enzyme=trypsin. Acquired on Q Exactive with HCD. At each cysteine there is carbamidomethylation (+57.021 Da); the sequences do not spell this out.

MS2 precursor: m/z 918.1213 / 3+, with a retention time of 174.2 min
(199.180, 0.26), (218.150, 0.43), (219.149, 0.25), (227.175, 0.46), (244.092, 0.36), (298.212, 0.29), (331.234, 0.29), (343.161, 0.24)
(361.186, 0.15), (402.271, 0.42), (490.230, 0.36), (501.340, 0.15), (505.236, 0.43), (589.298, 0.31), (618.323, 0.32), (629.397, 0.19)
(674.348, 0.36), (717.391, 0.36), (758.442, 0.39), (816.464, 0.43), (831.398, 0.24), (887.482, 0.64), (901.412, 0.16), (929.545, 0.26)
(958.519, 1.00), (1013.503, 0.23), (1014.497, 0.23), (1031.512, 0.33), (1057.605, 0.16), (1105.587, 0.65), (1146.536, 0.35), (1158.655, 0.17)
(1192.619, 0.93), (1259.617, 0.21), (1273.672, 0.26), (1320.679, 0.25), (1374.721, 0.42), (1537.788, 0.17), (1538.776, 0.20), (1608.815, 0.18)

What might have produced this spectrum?
FVNEVNQSISADQQSFAEEQVALAK, firm

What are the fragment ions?
218.150 y2; 219.149 a2; 244.092 internal NE; 331.234 y3; 343.161 internal VNE; 361.186 b3; 402.271 y4; 490.230 b4; 501.340 y5; 589.298 b5; 629.397 y6; 758.442 y7; 831.398 b7; 887.482 y8; 901.412 b8-17; 958.519 y9; 1013.503 b9-18; 1014.497 b9-17; 1031.512 b9; 1105.587 y10; 1192.619 y11; 1320.679 y12

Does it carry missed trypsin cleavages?
No site was missed.

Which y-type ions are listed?
y2, y3, y4, y5, y6, y7, y8, y9, y10, y11 and y12.

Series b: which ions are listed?
b3, b4, b5, b7 and b9.